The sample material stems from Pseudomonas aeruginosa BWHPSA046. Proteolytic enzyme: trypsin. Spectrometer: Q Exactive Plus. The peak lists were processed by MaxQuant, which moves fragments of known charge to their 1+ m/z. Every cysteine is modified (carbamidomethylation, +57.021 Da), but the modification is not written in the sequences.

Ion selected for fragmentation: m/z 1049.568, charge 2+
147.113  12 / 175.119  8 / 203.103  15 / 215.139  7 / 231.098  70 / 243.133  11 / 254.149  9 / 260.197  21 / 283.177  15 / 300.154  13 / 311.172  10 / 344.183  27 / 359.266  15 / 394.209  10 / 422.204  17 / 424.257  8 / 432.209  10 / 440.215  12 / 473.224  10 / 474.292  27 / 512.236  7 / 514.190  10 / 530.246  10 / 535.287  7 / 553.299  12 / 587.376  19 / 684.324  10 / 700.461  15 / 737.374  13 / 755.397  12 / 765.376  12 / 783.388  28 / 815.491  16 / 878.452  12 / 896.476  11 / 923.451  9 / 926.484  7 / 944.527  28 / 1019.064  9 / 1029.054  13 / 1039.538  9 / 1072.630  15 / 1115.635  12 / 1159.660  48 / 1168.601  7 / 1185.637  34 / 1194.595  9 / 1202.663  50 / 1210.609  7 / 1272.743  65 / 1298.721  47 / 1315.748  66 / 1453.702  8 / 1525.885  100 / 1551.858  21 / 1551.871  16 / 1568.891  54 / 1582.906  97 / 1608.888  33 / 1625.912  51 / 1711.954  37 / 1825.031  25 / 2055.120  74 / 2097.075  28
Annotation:
147.113: y1
260.197: y2
359.266: y3
474.292: y4
587.376: y5
700.461: y6
815.491: y7
944.527: y8
1115.635: y9
1202.663: y10
1315.748: y11
1568.891: y14
1625.912: y15
231.098: b2
344.183: b3
473.224: b4
530.246: b5
684.324: b7
783.388: b8
896.476: b9
1185.637: y10-NH3
1298.721: y11-NH3
1551.858: y14-NH3
1608.888: y15-NH3
512.236: b5-H2O
765.376: b8-H2O
203.103: a2
755.397: a8
215.139: internal-EI-CO
243.133: internal-EI
254.149: internal-PGV
300.154: internal-IEG
311.172: internal-GPGV
First choice: TEIEGPGVLSK(carb)EDIIDVLK
Certainty: very likely
Modifications: carbamylation on K11
Chemical formula: C92H156N22O33
Matched intensity: 52%
Bond coverage: 16 of 18
Taxon: Pseudomonas aeruginosa
Measured neutral mass: 2097.121 Da